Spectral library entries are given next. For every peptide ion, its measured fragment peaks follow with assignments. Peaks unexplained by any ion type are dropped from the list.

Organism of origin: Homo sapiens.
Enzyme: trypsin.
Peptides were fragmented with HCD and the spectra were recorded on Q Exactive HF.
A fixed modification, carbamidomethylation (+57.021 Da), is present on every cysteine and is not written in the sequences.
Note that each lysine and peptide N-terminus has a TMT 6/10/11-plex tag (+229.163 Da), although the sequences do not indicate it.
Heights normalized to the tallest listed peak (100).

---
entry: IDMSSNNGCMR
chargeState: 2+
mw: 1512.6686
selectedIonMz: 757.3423
peaks:
- mz: 112.087
  intensity: 6
  label: "immonium R-NH3"
- mz: 133.043
  intensity: 8
  label: "immonium C(cam)"
- mz: 158.092
  intensity: 12
  label: "y1-NH3"
- mz: 175.119
  intensity: 28
  label: "y1"
- mz: 230.170
  intensity: 100
  label: "intact tag"
- mz: 289.133
  intensity: 12
  label: "y2-NH3"
- mz: 306.159
  intensity: 7
  label: "y2"
- mz: 315.259
  intensity: 19
  label: "a1"
- mz: 343.254
  intensity: 13
  label: "b1"
- mz: 449.164
  intensity: 6
  label: "y3-NH3"
- mz: 458.281
  intensity: 51
  label: "b2"
- mz: 523.212
  intensity: 8
  label: "y4"
- mz: 589.322
  intensity: 16
  label: "b3"
- mz: 620.228
  intensity: 8
  label: "y5-NH3"
- mz: 648.359
  intensity: 5
  label: "a4"
- mz: 676.354
  intensity: 16
  label: "b4"
- mz: 734.271
  intensity: 6
  label: "y6-NH3"
- mz: 745.376
  intensity: 5
  label: "b5-H2O"
- mz: 763.386
  intensity: 11
  label: "b5"
- mz: 838.330
  intensity: 7
  label: "y7"
- mz: 877.429
  intensity: 13
  label: "b6"
- mz: 925.361
  intensity: 11
  label: "y8"
- mz: 991.472
  intensity: 7
  label: "b7"
- mz: 1039.374
  intensity: 5
  label: "y9-NH3"
- mz: 1048.494
  intensity: 7
  label: "b8"
- mz: 1056.402
  intensity: 44
  label: "y9"
- mz: 1171.429
  intensity: 20
  label: "y10"
Posterior probability: 0.99

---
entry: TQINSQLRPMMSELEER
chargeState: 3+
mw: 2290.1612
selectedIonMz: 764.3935
peaks:
- mz: 112.087
  intensity: 10
  label: "immonium R-NH3"
- mz: 158.093
  intensity: 13
  label: "y1-NH3"
- mz: 175.119
  intensity: 55
  label: "y1"
- mz: 229.101
  intensity: 9
  label: "internal PM"
- mz: 230.170
  intensity: 100
  label: "intact tag"
- mz: 287.135
  intensity: 9
  label: "y2-NH3"
- mz: 304.162
  intensity: 51
  label: "y2"
- mz: 331.218
  intensity: 16
  label: "b1"
- mz: 459.277
  intensity: 31
  label: "b2"
- mz: 546.289
  intensity: 15
  label: "y4"
- mz: 572.361
  intensity: 16
  label: "b3"
- mz: 686.404
  intensity: 18
  label: "b4"
- mz: 762.362
  intensity: 8
  label: "y6"
- mz: 773.435
  intensity: 10
  label: "b5"
- mz: 873.449
  intensity: 23
  label: "b13++"
- mz: 893.403
  intensity: 9
  label: "y7"
- mz: 901.494
  intensity: 14
  label: "b6"
- mz: 1121.497
  intensity: 47
  label: "y9"
Posterior probability: 0.99

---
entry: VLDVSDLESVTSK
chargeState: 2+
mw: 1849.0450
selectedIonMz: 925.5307
peaks:
- mz: 230.170
  intensity: 100
  label: "intact tag"
- mz: 301.244
  intensity: 24
  label: "a1"
- mz: 329.238
  intensity: 31
  label: "b1"
- mz: 376.275
  intensity: 28
  label: "y1"
- mz: 442.322
  intensity: 13
  label: "b2"
- mz: 463.307
  intensity: 19
  label: "y2"
- mz: 557.350
  intensity: 65
  label: "b3"
- mz: 564.356
  intensity: 21
  label: "y3"
- mz: 656.418
  intensity: 11
  label: "b4"
- mz: 663.423
  intensity: 6
  label: "y4"
- mz: 743.449
  intensity: 5
  label: "b5"
- mz: 750.456
  intensity: 14
  label: "y5"
- mz: 858.477
  intensity: 27
  label: "b6"
- mz: 879.499
  intensity: 6
  label: "y6"
- mz: 971.562
  intensity: 6
  label: "b7"
- mz: 992.583
  intensity: 8
  label: "y7"
- mz: 1100.604
  intensity: 8
  label: "b8"
- mz: 1169.625
  intensity: 4
  label: "b9-H2O"
- mz: 1187.638
  intensity: 5
  label: "b9"
- mz: 1194.642
  intensity: 6
  label: "y9"
- mz: 1293.708
  intensity: 6
  label: "y10"
- mz: 1521.819
  intensity: 5
  label: "y12"
Posterior probability: 0.99